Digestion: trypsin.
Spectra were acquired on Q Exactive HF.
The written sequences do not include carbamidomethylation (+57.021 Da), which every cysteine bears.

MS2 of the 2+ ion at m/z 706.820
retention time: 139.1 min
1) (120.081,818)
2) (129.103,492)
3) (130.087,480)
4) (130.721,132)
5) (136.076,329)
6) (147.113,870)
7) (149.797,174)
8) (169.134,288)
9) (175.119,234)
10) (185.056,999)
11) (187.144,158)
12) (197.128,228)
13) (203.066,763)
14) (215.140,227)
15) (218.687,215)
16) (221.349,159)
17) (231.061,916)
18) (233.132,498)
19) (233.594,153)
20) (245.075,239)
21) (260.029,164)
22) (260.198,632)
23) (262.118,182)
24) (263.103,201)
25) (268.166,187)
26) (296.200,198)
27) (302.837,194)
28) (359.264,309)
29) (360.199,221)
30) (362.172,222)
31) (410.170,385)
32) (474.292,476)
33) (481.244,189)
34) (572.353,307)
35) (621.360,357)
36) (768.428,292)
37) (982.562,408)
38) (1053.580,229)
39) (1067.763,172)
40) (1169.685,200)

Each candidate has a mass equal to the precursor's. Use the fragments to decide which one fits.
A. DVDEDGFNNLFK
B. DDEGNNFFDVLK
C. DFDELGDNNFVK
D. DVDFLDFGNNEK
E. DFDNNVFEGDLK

The answer is B, DDEGNNFFDVLK. For the b and y ions, the match counts are 1 for A, 7 for B, 2 for C, 1 for D and 3 for E.

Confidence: 0.99
Fragment assignments:
- y1, 147.113
- y2, 260.198
- y3, 359.264
- y4, 474.292
- y5, 621.360
- y6, 768.428
- b2, 231.061
- y1-H2O, 129.103
- y1-NH3, 130.087
- a2, 203.066
- int. DE, 245.075
- int. NF, 262.118
- int. FD, 263.103
- int. FDV, 362.172
- int. FFD, 410.170
- imm(F), 120.081